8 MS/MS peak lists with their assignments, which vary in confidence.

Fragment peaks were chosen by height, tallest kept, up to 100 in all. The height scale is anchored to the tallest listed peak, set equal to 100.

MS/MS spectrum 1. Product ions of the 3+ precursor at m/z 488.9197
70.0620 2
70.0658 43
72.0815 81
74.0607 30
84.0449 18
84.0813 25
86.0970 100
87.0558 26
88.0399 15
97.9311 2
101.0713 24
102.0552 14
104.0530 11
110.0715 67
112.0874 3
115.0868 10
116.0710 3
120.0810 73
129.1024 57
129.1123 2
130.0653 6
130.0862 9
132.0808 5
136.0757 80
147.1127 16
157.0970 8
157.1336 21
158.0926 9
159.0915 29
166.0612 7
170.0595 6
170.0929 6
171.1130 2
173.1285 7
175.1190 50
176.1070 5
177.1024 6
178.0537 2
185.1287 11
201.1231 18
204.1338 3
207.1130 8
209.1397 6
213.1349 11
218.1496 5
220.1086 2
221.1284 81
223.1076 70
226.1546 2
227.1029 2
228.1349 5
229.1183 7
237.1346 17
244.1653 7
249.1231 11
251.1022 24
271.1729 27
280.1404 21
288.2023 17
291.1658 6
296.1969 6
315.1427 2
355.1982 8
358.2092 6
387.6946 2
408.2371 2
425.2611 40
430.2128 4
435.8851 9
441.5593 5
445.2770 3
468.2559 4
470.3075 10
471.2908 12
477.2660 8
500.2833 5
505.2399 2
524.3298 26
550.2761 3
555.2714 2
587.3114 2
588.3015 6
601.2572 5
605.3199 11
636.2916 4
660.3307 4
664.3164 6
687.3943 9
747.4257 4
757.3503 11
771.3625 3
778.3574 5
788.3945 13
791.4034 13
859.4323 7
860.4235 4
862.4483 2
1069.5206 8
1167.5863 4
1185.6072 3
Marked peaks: y1 +R at 175.1190; y2 +L at 288.2023; y3 +H at 425.2611; y3^2+ at 213.1349; y4 +V at 524.3298; y5 +Y at 687.3943; y10 at 1185.6072; y11^3+ +H at 441.5593; b2 +[Carbamyl]-VH at 280.1404; b5 +VGN at 550.2761; b6 +N at 664.3164; b7 +N at 778.3574; y1-17 at 158.0926; y2-17 at 271.1729; y3-17 at 408.2371; y9-17 at 1069.5206; a1 at 115.0868; immonium V at 72.0815; immonium L/I at 86.0970; immonium N at 87.0558; immonium H at 110.0715; immonium R-17 at 112.0874; immonium R at 129.1123; immonium Y at 136.0757
Leading candidate: [Carbamyl]-VHVGNNNYVHLR
ID confidence: 85%
Other contenders: -
Calculated monoisotopic mass: 1463.7382 Da

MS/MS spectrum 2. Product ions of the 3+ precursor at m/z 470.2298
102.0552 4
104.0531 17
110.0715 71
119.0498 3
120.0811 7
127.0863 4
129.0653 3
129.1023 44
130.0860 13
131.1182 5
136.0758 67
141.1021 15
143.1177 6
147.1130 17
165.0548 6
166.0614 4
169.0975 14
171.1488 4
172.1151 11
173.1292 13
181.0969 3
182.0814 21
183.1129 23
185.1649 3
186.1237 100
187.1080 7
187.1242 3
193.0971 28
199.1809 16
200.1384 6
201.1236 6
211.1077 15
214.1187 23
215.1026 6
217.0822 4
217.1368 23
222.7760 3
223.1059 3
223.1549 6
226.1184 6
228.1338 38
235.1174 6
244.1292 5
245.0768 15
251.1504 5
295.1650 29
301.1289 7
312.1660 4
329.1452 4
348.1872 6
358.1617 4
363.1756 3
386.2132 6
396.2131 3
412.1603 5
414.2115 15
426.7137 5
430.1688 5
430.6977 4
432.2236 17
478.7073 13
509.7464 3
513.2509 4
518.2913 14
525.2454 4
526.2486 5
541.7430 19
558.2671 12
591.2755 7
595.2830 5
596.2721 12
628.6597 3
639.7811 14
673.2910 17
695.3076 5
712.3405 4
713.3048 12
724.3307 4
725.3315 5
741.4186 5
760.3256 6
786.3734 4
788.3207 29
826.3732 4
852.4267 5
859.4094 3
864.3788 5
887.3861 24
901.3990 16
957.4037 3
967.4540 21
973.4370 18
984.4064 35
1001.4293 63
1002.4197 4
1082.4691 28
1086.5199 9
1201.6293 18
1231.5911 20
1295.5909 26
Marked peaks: y1 +Y at 182.0814; y2 +I at 295.1650; y3 +H at 432.2236; y4 +Y at 595.2830; y5 +E at 724.3307; y6 +K at 852.4267; y6^2+ at 426.7137; y7 +D at 967.4540; y8 +D at 1082.4691; y8^2+ at 541.7430; y9^2+ +V at 591.2755; y10 +N at 1295.5909; b2 +IN at 228.1338; y3-18 at 414.2115; y10-17^2+ at 639.7811; b2-17 at 211.1077; a2 at 200.1384; internal NVD at 329.1452; internal EYH-18 at 412.1603; internal EYH at 430.1688; internal KEYH at 558.2671; immonium E at 102.0552; immonium H at 110.0715; immonium Y at 136.0758
Leading candidate: INVDDKEYHIY
ID confidence: 99%
Other contenders: -
Calculated monoisotopic mass: 1407.6670 Da

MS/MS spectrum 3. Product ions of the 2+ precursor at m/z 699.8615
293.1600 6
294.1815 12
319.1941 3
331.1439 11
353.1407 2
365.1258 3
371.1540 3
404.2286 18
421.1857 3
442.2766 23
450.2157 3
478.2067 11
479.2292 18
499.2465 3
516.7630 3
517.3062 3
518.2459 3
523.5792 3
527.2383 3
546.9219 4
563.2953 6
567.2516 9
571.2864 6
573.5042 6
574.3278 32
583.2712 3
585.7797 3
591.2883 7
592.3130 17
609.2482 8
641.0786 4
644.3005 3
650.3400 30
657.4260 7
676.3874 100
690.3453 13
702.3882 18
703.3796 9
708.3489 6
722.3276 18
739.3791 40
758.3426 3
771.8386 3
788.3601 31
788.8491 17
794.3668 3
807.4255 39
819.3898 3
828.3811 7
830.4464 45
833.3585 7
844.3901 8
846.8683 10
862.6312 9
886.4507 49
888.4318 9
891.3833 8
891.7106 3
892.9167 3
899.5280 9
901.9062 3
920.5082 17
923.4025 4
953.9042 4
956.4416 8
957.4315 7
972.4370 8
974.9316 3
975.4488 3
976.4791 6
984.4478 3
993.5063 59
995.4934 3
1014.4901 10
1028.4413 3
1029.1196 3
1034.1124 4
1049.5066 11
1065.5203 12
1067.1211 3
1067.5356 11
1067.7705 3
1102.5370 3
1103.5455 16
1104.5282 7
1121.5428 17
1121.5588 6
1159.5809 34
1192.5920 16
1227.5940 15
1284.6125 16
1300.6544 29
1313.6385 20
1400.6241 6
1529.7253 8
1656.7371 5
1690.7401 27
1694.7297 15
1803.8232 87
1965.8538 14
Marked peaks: y4 at 442.2766; y6 +PH at 676.3874; y7 +M at 807.4255; y8 +L at 920.5082; y10 +C[Carbamidomethyl]F at 1227.5940; y11 +G at 1284.6125; b3 +IGC[Carbamidomethyl] at 331.1439; b4 +F at 478.2067; b5 +L at 591.2883; b6 +M at 722.3276; b7 +P at 819.3898; b8 +H at 956.4416; b9-18^2+ at 518.2459; a4 at 450.2157; a5 at 563.2953; prec-18^2+ at 690.3453; internal GC[Carbamidomethyl]F at 365.1258; internal C[Carbamidomethyl]FL at 421.1857
Leading candidate: IGC[Carbamidomethyl]FLMPHPGLR as its M+1 isotope
ID confidence: 99%
Other contenders: -
Calculated monoisotopic mass: 1396.7108 Da

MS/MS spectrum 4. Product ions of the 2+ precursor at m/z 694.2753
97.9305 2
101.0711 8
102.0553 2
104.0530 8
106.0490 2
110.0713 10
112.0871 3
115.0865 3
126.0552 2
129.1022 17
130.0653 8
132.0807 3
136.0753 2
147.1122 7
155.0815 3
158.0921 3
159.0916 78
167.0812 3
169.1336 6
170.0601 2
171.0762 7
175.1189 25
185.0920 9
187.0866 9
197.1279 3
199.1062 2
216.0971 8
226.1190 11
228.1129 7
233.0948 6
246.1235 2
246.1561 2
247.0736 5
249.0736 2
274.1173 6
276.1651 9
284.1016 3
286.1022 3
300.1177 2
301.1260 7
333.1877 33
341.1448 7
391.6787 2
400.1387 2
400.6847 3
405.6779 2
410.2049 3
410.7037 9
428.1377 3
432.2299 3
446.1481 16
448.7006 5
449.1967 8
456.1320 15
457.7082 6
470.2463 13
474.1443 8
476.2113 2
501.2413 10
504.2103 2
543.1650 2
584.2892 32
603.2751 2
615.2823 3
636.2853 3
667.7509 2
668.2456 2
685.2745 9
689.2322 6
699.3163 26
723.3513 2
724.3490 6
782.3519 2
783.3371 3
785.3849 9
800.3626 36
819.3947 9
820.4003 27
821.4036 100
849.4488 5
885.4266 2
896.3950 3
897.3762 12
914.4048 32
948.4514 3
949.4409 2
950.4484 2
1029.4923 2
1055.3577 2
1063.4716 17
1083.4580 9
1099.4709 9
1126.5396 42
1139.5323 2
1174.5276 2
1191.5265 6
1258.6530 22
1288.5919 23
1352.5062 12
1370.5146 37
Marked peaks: y1 +R at 175.1189; y2 +T at 276.1651; y3 +G at 333.1877; y4 +H at 470.2463; y5 +N at 584.2892; y6 +D at 699.3163; y7 +T at 800.3626; y7^2+ at 400.6847; y8 +N at 914.4048; y8^2+ at 457.7082; b4 at 474.1443; b6 +NT at 689.2322; b9 +DNH at 1055.3577; y1-17 at 158.0921; y7-18 at 782.3519; y7-17 at 783.3371; y7-18^2+ at 391.6787; y8-18 at 896.3950; y8-17 at 897.3762; y8-18^2+ at 448.7006; y8-17^2+ at 449.1967; y9-17 at 1083.4580; b4-18 at 456.1320; a4 at 446.1481; prec-18^2+ at 685.2745; immonium H at 110.0713; immonium R-17 at 112.0871; immonium W at 159.0916
Leading candidate: C[Pyro-carbamidomethyl]GSWNTDNHGTR
ID confidence: 70%
Other contenders: -

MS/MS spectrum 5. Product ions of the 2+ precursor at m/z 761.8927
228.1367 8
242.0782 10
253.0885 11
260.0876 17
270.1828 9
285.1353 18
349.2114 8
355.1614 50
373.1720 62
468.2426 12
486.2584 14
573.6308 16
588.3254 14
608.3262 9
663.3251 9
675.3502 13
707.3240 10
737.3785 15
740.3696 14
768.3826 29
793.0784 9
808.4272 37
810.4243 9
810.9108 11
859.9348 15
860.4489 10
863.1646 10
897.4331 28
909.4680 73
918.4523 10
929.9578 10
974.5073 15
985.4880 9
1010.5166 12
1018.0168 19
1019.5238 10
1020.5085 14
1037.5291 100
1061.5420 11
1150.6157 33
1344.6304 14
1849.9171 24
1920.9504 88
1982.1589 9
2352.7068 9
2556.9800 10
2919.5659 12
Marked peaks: y7 at 737.3785; y8 +A at 808.4272; y9 +T at 909.4680; y10 +Q at 1037.5291; y11 +I at 1150.6157; b2 +[Carbamyl]-ES at 260.0876; b3 +L at 373.1720; b4 +I at 486.2584; y6-18 at 588.3254; y10-18 at 1019.5238; y10-17 at 1020.5085; b2-18 at 242.0782; b3-18 at 355.1614; b4-18 at 468.2426; b7-18 at 768.3826
Leading candidate: [Carbamyl]-ESLIQTAMTTLGSK
ID confidence: 40%
Other contenders: -

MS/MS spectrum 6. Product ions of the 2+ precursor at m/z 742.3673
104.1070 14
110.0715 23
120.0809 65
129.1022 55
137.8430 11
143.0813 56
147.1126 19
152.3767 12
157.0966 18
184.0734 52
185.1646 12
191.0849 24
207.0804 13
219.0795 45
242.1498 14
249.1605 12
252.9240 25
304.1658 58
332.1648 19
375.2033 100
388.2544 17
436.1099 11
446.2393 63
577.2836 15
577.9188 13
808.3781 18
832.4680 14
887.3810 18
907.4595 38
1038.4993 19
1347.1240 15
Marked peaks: y1 +K at 147.1126; y4 +GAI at 388.2544; y8 at 808.3781; y9 +V at 907.4595; y10 +M at 1038.4993; b1 +[Carbamyl]-I at 157.0966; b2 +F at 304.1658; b3 +A at 375.2033; b4 +A at 446.2393; b5 +M at 577.2836; a1 at 129.1022; internal AA at 143.0813; internal SM-28 at 191.0849; internal SM at 219.0795; internal GAI at 242.1498; immonium F at 120.0809
Leading candidate: [Carbamyl]-IFAAMVSSMDGAIK
ID confidence: 90%
Other contenders: -
Calculated monoisotopic mass: 1482.7211 Da

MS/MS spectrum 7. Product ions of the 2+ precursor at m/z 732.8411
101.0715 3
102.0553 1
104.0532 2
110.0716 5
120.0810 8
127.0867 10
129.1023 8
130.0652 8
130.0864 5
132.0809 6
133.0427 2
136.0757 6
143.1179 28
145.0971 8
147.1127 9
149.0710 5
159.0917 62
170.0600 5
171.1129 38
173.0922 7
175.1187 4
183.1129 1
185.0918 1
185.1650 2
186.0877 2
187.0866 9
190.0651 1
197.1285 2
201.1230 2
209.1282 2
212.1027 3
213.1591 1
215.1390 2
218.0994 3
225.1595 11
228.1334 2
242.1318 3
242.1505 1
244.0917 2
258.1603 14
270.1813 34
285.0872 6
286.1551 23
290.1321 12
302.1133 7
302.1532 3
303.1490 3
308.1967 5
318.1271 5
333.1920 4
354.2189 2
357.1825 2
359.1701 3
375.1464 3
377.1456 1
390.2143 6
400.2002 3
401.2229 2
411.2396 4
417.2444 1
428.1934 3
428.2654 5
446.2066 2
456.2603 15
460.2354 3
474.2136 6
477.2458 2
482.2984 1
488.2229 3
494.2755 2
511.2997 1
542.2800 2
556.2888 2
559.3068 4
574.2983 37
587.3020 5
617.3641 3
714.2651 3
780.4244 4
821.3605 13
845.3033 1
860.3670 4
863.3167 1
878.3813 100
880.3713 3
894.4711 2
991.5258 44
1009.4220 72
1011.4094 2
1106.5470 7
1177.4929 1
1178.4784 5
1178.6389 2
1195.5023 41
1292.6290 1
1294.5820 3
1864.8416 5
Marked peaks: y1 +K at 147.1127; y2 +W at 333.1920; y3 +G at 390.2143; y4 +S at 477.2458; y5 +P at 574.2983; y7 +SC[Carbamidomethyl] at 821.3605; y8 +G at 878.3813; y9 +M at 1009.4220; y10 +W at 1195.5023; y11 +V at 1294.5820; b2 +GI at 171.1129; b3 +V at 270.1813; b4 +W at 456.2603; b5 +M at 587.3020; y1-18 at 129.1023; y1-17 at 130.0864; y5-18 at 556.2888; y8-18 at 860.3670; y10-18 at 1177.4929; y10-17 at 1178.4784; a2 at 143.1179; a4 at 428.2654; a5 at 559.3068; internal PS at 185.0918; internal IV-28 at 185.1650; internal IV at 213.1591; internal VW-28 at 258.1603; internal VW at 286.1551; internal WM-28 at 290.1321; internal WM at 318.1271; internal WMG at 375.1464; internal PSGW at 428.1934; internal VWMG at 474.2136; immonium M at 104.0532; immonium C(cam) at 133.0427; immonium W at 159.0917
Leading candidate: GIVWMGSC[Carbamidomethyl]PSGWK
ID confidence: 99%
Other contenders: -
Calculated monoisotopic mass: 1463.6690 Da

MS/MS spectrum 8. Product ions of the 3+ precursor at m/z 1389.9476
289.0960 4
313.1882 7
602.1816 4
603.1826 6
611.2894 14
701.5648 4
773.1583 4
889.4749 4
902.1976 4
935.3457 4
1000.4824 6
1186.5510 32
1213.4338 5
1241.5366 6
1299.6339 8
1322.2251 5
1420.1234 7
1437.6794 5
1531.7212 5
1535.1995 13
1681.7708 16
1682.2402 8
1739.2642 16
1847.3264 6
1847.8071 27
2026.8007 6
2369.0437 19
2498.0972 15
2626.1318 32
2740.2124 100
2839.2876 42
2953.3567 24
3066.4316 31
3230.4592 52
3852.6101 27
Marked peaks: y4 at 611.2894; y7 +FLE at 1000.4824; y9 +GE at 1186.5510; y10 +L at 1299.6339; y20 at 2498.0972; y22 +LE at 2740.2124; y23 +V at 2839.2876; y23^2+ at 1420.1234; y26 +YDL at 3230.4592; y31 at 3852.6101; b3 +LAQ at 313.1882; b8 at 935.3457; b10 +YD at 1213.4338; b20 at 2369.0437; internal QC[Carbamidomethyl] at 289.0960
Leading candidate: LAQC[Carbamidomethyl]SEDMYDLVLEETQLDDAC[Carbamidomethyl]EHLGEFLESYWR as its M+3 isotope
ID confidence: 90%
Other contenders: -
Calculated monoisotopic mass: 4163.8075 Da

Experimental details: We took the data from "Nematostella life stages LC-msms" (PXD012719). The sample was obtained from Nematostella vectensis. The protein sample was treated with trypsin for digestion. Tandem mass spectra were obtained on Q Exactive. Note that fragments of known charge are reported as if singly charged.